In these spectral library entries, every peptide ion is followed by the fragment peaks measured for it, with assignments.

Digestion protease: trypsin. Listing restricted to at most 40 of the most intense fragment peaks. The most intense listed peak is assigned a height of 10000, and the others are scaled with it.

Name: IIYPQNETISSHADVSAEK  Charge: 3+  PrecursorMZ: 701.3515
147.1127/986 (y(1))
198.1242/610 (int. PQ-CO)
199.1805/10000 (a(2))
226.1186/2803 (int. PQ)
227.1753/6558 (b(2))
233.1287/749 (int. YP-CO)
240.1355/237
244.0934/264 (int. NE)
258.1446/527 (y(2)-H2O)
261.1226/229 (int. YP)
276.1549/769 (y(2))
327.1306/240
340.1609/798 (int. PQN)
345.2158/251
347.1922/640 (y(3))
390.2389/463 (b(3))
434.2244/1455 (y(4))
469.2048/1329 (int. PQNE)
533.2922/1129 (y(5))
552.2413/477
570.2548/522 (int. PQNET)
571.9402/246
626.3065/206
648.3214/1042 (y(6))
666.2986/217
683.3456/248 (b(12)-H2O²⁺)
719.3572/1654 (y(7))
744.3483/237 (y(14)²⁺)
856.4147/1168 (y(8))
938.4423/276 (y(17)²⁺)
943.4445/711 (y(9))
1012.4679/234 (y(10)-H2O)
1030.4803/2490 (y(10))
1143.5656/822 (y(11))
1180.5348/200
1244.6090/757 (y(12))
1245.6080/825 (y(12) 13C)
1343.5957/470
1373.6460/270 (y(13))
1487.6895/1154 (y(14))
P(correct): 99%

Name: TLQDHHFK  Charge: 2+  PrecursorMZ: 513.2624
74.0601/676 (a(1))
84.0446/685 (Imm-Q-NH3)
84.0807/1815 (Imm-K-NH3)
86.0964/1891 (Imm-L/I)
87.0553/813
101.0710/1769 (Imm-Q)
104.0529/664
110.0712/732 (Imm-H)
120.0807/529 (Imm-F)
122.0808/639
129.1020/828 (y(1)-H2O)
143.1179/517
147.1130/1318 (y(1))
149.0232/3662
158.0922/4080
167.0334/575
186.0875/2405
187.1438/10000 (a(2))
215.1389/1770 (b(2))
217.1059/1652
217.1372/1559
245.1356/449
275.1248/498 (int. HH)
285.1337/511 (int. HF)
294.1826/552 (y(2))
388.6738/441
397.6883/438
399.2831/1968
406.1965/446 (y(6)²⁺)
431.2407/487 (y(3))
450.2151/2098
501.1819/468
504.7588/447
507.2600/493
568.2953/731 (y(4))
572.7732/657
683.3252/667 (y(5))
793.3753/779 (y(6)-H2O)
794.3628/1516 (y(6)-NH3)
811.3781/1765 (y(6))
P(correct): 99%